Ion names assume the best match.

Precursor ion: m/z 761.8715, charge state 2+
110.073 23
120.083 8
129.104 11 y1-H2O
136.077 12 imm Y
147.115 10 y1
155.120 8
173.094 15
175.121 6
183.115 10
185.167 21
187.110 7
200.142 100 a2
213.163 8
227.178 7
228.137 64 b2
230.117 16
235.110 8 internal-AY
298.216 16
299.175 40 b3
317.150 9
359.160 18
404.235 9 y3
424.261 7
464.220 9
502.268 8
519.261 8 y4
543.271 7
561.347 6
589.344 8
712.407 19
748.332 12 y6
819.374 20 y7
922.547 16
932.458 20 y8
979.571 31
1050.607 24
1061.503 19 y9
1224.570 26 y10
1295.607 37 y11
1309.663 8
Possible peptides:
1. NIAYELANDDWAK (very high, 99%)
Molecular formula: C68H99N17O23
Error: +12.1 ppm
Matched intensity: 56%
Bonds covered: 9 of 12
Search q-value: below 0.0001
Protein's organism: Leuconostoc gelidum
Residues the ladder does not order: N1-I2, N8-D9, W11-A12
Probable second peptide in the scan: TGAEIAGPIPLPTER [z=2] - y1 175.121, b3 230.117, b4 359.160, y4 502.268, y6 712.407, y8 922.547, y9 979.571, y10 1050.607

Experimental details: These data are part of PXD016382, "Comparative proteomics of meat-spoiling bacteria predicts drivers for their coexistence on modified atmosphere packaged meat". Conditions of this sample: material: bacterial cells; medium: meat simulation medium; time: exponential growth phase. Protease used: trypsin. MS instrument: Q Exactive HF-X | fragmentation: HCD.